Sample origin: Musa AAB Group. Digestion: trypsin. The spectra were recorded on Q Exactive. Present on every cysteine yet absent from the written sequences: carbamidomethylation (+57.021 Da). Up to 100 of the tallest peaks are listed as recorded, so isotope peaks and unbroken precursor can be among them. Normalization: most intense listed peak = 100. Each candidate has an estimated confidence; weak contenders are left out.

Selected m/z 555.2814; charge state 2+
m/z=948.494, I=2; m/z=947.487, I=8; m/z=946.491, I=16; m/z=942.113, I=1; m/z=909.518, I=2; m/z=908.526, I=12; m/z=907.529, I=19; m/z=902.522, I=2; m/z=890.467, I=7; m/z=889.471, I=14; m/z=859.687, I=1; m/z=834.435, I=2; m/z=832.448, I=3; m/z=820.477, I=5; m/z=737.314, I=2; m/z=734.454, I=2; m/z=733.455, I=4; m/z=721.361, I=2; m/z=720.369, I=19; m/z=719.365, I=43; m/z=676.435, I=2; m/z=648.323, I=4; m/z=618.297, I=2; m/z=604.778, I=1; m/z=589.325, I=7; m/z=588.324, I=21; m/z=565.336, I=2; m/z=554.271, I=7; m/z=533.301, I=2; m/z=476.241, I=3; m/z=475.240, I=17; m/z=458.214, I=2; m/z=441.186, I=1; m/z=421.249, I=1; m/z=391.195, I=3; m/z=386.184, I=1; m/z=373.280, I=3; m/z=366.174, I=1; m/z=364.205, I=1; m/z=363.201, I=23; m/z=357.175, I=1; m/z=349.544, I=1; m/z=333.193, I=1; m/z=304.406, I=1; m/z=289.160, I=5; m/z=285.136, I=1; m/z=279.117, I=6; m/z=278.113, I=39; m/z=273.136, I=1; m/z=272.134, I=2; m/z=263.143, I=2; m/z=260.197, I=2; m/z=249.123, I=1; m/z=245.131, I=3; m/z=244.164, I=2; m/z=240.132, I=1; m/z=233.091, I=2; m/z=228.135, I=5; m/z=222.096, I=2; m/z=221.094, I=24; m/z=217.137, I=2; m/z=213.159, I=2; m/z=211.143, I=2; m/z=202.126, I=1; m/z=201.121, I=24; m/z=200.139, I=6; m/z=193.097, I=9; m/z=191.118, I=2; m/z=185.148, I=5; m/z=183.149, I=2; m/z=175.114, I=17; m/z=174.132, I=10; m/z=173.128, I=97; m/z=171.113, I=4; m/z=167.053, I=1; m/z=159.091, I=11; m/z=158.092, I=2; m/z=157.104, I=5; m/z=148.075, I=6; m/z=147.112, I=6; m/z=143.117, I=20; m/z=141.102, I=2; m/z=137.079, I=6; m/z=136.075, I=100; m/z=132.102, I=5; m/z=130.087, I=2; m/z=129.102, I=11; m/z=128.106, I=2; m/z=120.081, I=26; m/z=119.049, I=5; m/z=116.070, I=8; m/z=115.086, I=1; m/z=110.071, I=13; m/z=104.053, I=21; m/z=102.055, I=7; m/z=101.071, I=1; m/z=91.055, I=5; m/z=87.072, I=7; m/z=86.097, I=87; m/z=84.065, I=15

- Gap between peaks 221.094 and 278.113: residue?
  The residue mass of glycine (G) is 57.021, which matches the gap of 57.019.

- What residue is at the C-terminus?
  Arginine, written R.

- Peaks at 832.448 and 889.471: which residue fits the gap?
  The two peaks differ by 57.023; this matches glycine (G), residue mass 57.021.

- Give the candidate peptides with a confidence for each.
  YGGIMLWNR
Estimated confidence: 99%

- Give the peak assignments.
  imm(Y) at 136.075 | imm(L/I) at 86.097 | y5 at 719.365 | b3 at 278.113 | b2 at 221.094 | a4 at 363.201 | imm(M) at 104.053 | y4 at 588.324 | GI-CO internal at 143.117 | y5+i at 720.369 | y3 at 475.240 | y8 at 946.491 | y7 at 889.471 | imm(W) at 159.091 | a2 at 193.097 | y8+i at 947.487 | y4+i at 589.325 | y7+i at 890.467 | imm(Y)+i at 137.079 | b3+i at 279.117 | y2 at 289.160 | GGI internal at 228.135 | GI internal at 171.113 | IM internal at 245.131 | y3+i at 476.241 | b4 at 391.195 | y6 at 832.448 | y3-NH3 at 458.214 | y2-NH3 at 272.134 | IM-CO internal at 217.137 | b2+i at 222.096 | y1-NH3 at 158.092 | y8+2i at 948.494 | a4+i at 364.205